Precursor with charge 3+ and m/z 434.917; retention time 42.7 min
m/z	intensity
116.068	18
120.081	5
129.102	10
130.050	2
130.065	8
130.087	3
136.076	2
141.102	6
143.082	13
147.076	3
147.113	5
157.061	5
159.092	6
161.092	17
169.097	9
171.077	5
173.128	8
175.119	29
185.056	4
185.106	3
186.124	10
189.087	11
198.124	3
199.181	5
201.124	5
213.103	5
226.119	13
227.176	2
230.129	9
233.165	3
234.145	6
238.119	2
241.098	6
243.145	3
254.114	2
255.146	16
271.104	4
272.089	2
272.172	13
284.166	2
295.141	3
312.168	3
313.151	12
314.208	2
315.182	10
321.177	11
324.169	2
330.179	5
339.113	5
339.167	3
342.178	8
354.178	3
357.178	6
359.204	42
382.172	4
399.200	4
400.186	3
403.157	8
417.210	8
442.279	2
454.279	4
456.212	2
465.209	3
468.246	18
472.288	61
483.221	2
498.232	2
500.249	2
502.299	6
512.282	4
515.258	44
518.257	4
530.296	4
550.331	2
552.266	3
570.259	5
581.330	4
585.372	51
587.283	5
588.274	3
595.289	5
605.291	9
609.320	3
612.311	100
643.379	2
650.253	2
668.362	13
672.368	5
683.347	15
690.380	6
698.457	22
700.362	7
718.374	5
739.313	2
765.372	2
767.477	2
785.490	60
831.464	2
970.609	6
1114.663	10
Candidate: STSGK[Carbamidomethyl]SILISPR (moderate, 70%)
Precursor neutral mass: 1301.729 Da
Labelled peaks: 175.119 (y(1)), 272.172 (y(2)), 359.204 (y(3)), 472.288 (y(4)), 585.372 (y(5)), 698.457 (y(6)), 785.490 (y(7)), 970.609 (y(8)), 1114.663 (y(10)), 189.087 (b(2)), 518.257 (b(5)), 605.291 (b(6)), 718.374 (b(7)), 831.464 (b(8)), 255.146 (y(2)-NH3), 342.178 (y(3)-NH3), 454.279 (y(4)-H2O), 767.477 (y(7)-H2O), 171.077 (b(2)-H2O), 500.249 (b(5)-H2O), 587.283 (b(6)-H2O), 700.362 (b(7)-H2O), 161.092 (a(2)), 690.380 (a(7)), 173.128 (SI-CO internal), 199.181 (IL-CO internal), 201.124 (SI internal), 227.176 (IL internal), 243.145 (GK[Carbamidomethyl] internal), 312.168 (SGK[Carbamidomethyl]-H2O internal), 314.208 (SIL internal), 330.179 (SGK[Carbamidomethyl] internal), 417.210 (SGK[Carbamidomethyl]S internal)

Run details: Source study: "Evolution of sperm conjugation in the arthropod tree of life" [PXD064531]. Recorded for this sample: organism: Cuerna striata; material: spermatostyles (pooled from several males); extract: SDS-PAGE gel slice, in-gel tryptic digest; fraction: gel slice 3. Digestion enzyme: trypsin. The instrument was Orbitrap Fusion Lumos.